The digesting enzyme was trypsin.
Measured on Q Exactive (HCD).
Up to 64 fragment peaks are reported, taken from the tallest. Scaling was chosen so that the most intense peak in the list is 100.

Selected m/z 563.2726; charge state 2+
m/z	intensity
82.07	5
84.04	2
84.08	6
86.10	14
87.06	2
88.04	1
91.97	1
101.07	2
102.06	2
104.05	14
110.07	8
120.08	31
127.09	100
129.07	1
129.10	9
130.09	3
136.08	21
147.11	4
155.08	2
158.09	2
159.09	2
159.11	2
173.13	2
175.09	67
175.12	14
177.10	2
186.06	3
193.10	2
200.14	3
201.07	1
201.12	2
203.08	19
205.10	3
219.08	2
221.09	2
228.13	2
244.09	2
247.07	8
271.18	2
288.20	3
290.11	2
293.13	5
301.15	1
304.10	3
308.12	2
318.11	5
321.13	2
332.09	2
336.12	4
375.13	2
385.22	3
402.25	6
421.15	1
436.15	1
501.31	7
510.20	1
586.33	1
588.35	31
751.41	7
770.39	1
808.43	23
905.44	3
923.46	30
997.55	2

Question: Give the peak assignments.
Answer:
mz,ion
175.12,y1 +R
288.20,y2 +I
402.25,y3 +N
501.31,y4 +V
588.35,y5 +S
751.41,y6 +Y
808.43,y7 +G
923.46,y8 +D
203.08,b2 +AM
318.11,b3 +D
375.13,b4 +G
158.09,y1-NH3
271.18,y2-NH3
385.22,y3-NH3
905.44,y8-H2O
175.09,a2
290.11,a3
193.10,internal GY-CO
200.14,internal NI-CO
219.08,internal MD-CO
221.09,internal GY
228.13,internal NI
247.07,internal MD
301.15,internal SVN
304.10,internal MDG
308.12,internal GYS
336.12,internal DGY
86.10,immonium L/I
87.06,immonium N
88.04,immonium D
104.05,immonium M
136.08,immonium Y

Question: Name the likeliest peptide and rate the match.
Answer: AMDGYSVNIR (prob. 99%)